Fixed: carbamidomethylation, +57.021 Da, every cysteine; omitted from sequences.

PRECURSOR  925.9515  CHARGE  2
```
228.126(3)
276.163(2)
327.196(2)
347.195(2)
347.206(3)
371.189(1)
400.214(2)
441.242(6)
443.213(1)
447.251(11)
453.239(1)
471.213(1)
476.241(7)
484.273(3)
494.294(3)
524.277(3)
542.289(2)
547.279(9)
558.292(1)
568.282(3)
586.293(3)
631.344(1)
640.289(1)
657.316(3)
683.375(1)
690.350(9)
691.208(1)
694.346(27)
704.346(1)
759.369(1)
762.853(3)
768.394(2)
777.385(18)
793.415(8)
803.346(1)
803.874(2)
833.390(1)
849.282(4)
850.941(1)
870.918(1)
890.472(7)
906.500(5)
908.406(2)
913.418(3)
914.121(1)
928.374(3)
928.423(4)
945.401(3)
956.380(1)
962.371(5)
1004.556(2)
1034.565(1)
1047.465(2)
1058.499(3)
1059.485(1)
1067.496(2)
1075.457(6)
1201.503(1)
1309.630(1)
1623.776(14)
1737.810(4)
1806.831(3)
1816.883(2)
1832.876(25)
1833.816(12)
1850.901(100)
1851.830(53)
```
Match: INVNTE(+14.02)CQLAFAEATR (0.85)
PTMs: methylation on E6
Molecular formula: C78H127N23O27S
Calculated monoisotopic mass: 1849.8992 Da
Bonds covered: 10 of 15
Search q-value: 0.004
Residues the ladder does not order: E6-A10, T15-R16
Identified fragments:
m/z 276.16: y2
m/z 327.20: b3
m/z 347.21: y3
m/z 441.24: b4
m/z 476.24: y4
m/z 524.28: b5-H2O
m/z 542.29: b5
m/z 547.28: y5
m/z 694.35: y6
m/z 762.85: y13 2+
m/z 803.87: y14-NH3 2+
m/z 1623.78: y14
m/z 1737.81: y15
m/z 1850.90: p

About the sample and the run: Proteolytic enzyme: trypsin.